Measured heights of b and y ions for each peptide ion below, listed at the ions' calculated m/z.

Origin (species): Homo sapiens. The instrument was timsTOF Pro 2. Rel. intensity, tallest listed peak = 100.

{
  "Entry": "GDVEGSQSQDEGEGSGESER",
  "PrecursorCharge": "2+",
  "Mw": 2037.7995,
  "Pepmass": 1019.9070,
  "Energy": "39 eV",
  "peaks": [[304.162, 58, "y2"], [391.194, 56, "y3"], [520.236, 100, "y4"], [545.220, 59, "b6"], [577.258, 41, "y5"], [664.290, 29, "y6"], [673.279, 52, "b7"], [721.311, 45, "y7"], [760.311, 25, "b8"], [850.354, 10, "y8"], [888.369, 54, "b9"], [907.375, 24, "y9"], [1003.396, 34, "b10"], [1036.418, 41, "y10"], [1132.439, 18, "b11"], [1151.445, 18, "y11"], [1189.460, 63, "b12"], [1279.503, 35, "y12"], [1318.503, 16, "b13"], [1366.535, 22, "y13"], [1519.578, 50, "b16"], [1638.647, 21, "y16"]]
}

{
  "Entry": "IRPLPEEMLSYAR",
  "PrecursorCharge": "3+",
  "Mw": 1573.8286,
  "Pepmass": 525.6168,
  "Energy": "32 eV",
  "peaks": [[270.192, 54, "b2"], [367.245, 49, "b3"], [409.219, 19, "y3"], [418.237, 52, "b7^2+"], [480.329, 75, "b4"], [496.251, 100, "y4"], [548.261, 39, "y9^2+"], [577.382, 25, "b5"], [609.336, 80, "y5"], [706.425, 53, "b6"], [740.376, 60, "y6"], [835.467, 57, "b7"], [869.419, 34, "y7"], [966.508, 56, "b8"], [998.461, 36, "y8"], [1095.514, 7, "y9"]]
}

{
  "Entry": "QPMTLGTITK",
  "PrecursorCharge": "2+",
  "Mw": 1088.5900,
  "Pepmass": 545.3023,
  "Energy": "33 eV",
  "peaks": [[248.160, 100, "y2"], [571.291, 27, "b5"], [632.398, 39, "y6"], [733.445, 28, "y7"], [864.486, 57, "y8"]]
}

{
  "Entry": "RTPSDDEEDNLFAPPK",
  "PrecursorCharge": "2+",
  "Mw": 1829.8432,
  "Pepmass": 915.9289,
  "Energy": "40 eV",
  "peaks": [[442.241, 65, "b4"], [559.324, 100, "y5"], [672.408, 64, "y6"], [930.380, 95, "b8"], [1159.450, 65, "b10"], [1159.563, 11, "y10"], [1272.534, 57, "b11"]]
}

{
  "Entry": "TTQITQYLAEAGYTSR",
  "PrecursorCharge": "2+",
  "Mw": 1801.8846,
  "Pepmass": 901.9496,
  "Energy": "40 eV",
  "peaks": [[331.161, 100, "b3"], [363.199, 49, "y3"], [444.245, 14, "b4"], [526.262, 45, "y4"], [545.293, 33, "b5"], [583.283, 17, "y5"], [654.321, 16, "y6"], [673.352, 35, "b6"], [783.363, 34, "y7"], [836.415, 35, "b7"], [854.400, 54, "y8"], [949.499, 75, "b8"], [967.484, 31, "y9"], [1020.536, 17, "b9"], [1130.548, 22, "y10"], [1149.579, 55, "b10"], [1220.616, 44, "b11"], [1258.606, 36, "y11"], [1359.654, 42, "y12"]]
}

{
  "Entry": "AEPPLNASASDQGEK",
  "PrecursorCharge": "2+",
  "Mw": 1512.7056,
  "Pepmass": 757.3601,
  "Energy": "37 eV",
  "peaks": [[298.140, 42, "b3"], [461.235, 68, "y4"], [622.320, 23, "b6"], [693.357, 33, "b7"], [821.364, 100, "y8"], [851.426, 42, "b9"], [892.401, 93, "y9"], [938.458, 18, "b10"], [1006.444, 37, "y10"], [1119.528, 8, "y11"], [1216.580, 58, "y12"], [1313.633, 46, "y13"], [1367.607, 37, "b14"]]
}

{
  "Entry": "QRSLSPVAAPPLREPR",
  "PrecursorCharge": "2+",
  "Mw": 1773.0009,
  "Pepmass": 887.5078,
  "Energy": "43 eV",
  "peaks": [[401.214, 100, "y3"], [557.315, 83, "y4"], [572.315, 47, "b5"], [670.399, 9, "y5"], [935.542, 57, "y8"], [1104.616, 63, "b11"], [1105.648, 31, "y10"], [1373.801, 14, "b13"]]
}

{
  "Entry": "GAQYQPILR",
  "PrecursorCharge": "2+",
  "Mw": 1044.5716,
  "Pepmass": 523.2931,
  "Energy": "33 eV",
  "peaks": [[257.124, 21, "b3"], [288.203, 22, "y2"], [401.287, 27, "y3"], [420.188, 24, "b4"], [498.340, 100, "y4"], [626.398, 19, "y5"], [789.462, 26, "y6"], [871.467, 16, "b8"], [917.520, 12, "y7"]]
}

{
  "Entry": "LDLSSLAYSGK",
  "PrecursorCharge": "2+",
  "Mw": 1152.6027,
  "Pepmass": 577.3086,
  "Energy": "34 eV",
  "peaks": [[229.118, 45, "b2"], [291.166, 53, "y3"], [454.230, 100, "y4"], [525.267, 44, "y5"], [638.351, 19, "y6"], [725.383, 36, "y7"], [812.415, 82, "y8"], [925.499, 42, "y9"], [1040.526, 82, "y10"]]
}

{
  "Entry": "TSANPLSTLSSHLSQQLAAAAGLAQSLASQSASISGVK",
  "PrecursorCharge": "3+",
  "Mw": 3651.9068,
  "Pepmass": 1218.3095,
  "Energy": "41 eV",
  "peaks": [[303.203, 45, "y3"], [590.351, 30, "y6"], [661.388, 75, "y7"], [748.420, 30, "y8"], [876.479, 81, "y9"], [918.976, 76, "b18^2+"], [963.511, 56, "y10"], [1025.532, 100, "b21^2+"], [1110.585, 68, "b23^2+"], [1146.103, 12, "b24^2+"], [1147.632, 44, "y12"], [1310.190, 42, "b27^2+"], [1345.709, 73, "b28^2+"], [1453.254, 52, "b30^2+"], [1532.289, 58, "b32^2+"], [1632.347, 77, "b34^2+"], [1675.863, 50, "b35^2+"]]
}

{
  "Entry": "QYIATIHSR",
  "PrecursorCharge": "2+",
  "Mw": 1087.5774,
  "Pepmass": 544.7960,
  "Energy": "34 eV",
  "peaks": [[292.129, 60, "b2"], [399.210, 52, "y3"], [405.213, 41, "b3"], [512.294, 31, "y4"], [613.342, 87, "y5"], [684.379, 65, "y6"], [797.463, 100, "y7"], [960.526, 31, "y8"]]
}

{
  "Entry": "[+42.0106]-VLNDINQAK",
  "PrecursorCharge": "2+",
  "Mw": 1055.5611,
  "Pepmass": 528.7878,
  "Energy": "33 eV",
  "peaks": [[255.170, 27, "b2"], [369.213, 34, "b3"], [484.240, 52, "b4"], [573.336, 91, "y5"], [688.362, 100, "y6"], [915.489, 27, "y8"]]
}

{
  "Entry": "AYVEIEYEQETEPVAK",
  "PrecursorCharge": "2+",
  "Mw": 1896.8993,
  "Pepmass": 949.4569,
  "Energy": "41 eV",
  "peaks": [[235.108, 61, "b2"], [334.176, 28, "b3"], [414.271, 59, "y4"], [463.219, 52, "b4"], [543.314, 100, "y5"], [576.303, 51, "b5"], [644.361, 16, "y6"], [705.345, 47, "b6"], [773.404, 60, "y7"], [868.409, 38, "b7"], [901.463, 63, "y8"], [997.451, 25, "b8"], [1030.505, 65, "y9"], [1125.510, 26, "b9"], [1193.568, 33, "y10"], [1254.552, 28, "b10"], [1322.611, 26, "y11"], [1355.600, 28, "b11"], [1435.695, 37, "y12"], [1484.643, 40, "b12"], [1564.738, 51, "y13"], [1663.806, 30, "y14"]]
}

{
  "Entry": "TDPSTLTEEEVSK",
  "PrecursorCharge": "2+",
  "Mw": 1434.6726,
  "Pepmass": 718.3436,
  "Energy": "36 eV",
  "peaks": [[234.145, 97, "y2"], [333.213, 74, "y3"], [462.256, 54, "y4"], [502.214, 82, "b5"], [591.298, 21, "y5"], [615.298, 22, "b6"], [720.341, 57, "y6"], [821.389, 100, "y7"], [934.473, 38, "y8"], [1035.521, 26, "y9"], [1122.552, 17, "y10"], [1219.605, 50, "y11"]]
}